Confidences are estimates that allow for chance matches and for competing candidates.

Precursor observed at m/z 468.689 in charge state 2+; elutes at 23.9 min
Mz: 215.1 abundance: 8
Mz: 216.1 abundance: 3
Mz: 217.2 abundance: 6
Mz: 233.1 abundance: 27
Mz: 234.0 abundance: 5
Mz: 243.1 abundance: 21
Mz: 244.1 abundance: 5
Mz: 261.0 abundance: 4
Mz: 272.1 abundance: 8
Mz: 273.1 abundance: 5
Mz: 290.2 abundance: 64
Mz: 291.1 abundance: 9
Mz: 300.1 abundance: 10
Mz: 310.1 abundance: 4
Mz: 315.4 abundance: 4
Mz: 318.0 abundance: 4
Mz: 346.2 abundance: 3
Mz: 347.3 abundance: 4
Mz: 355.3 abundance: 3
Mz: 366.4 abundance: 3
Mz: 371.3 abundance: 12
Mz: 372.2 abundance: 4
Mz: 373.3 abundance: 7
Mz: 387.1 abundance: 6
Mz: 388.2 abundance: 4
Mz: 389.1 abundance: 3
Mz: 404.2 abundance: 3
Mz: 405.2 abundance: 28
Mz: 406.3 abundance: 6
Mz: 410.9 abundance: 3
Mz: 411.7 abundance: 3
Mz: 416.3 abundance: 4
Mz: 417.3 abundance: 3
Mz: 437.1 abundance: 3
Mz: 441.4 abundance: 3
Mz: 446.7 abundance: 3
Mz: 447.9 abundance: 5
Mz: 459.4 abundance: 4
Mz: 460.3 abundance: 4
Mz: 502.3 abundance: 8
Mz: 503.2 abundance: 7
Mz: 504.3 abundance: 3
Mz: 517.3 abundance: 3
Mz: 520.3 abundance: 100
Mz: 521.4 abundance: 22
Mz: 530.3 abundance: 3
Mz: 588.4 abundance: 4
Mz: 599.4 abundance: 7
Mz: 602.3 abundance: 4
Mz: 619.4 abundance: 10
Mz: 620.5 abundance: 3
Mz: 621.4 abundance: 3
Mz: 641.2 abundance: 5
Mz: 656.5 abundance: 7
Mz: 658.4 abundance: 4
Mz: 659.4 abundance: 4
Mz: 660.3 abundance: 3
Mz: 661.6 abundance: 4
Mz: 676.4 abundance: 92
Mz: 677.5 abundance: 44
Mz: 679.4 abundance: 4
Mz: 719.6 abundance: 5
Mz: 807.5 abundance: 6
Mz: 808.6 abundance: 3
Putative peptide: EMGVDDDR
Confidence in the match: firm, 99%
PTMs: none; Theoretical neutral mass: 935.3655 Da; Neutral mass: 935.363 Da
Marked peaks:
y3	405.2
y4	520.3
y5	619.4
y6	676.4
y7	807.5
y4-H2O	502.3
y6-H2O	658.4
y6-NH3	659.4
b2-H2O	243.1
b3-H2O	300.1
a2	233.1
y2 or a3	290.2
y3 M+1	406.3
y4 M+1	521.4
y5 M+1	620.5
y6 M+1	677.5
y7 M+1	808.6

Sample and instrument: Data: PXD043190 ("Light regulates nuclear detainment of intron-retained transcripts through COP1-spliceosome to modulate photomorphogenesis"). Sample source (organism): Arabidopsis thaliana. Sample details: genotype: DCS4 overexpression (Flag tag); treatment: immunoprecipitation bait DCS4 (Flag tag). Protein cleavage by trypsin. MS/MS on Orbitrap Fusion, fragmentation by HCD. Expect fragment mass errors of up to 0.5 m/z.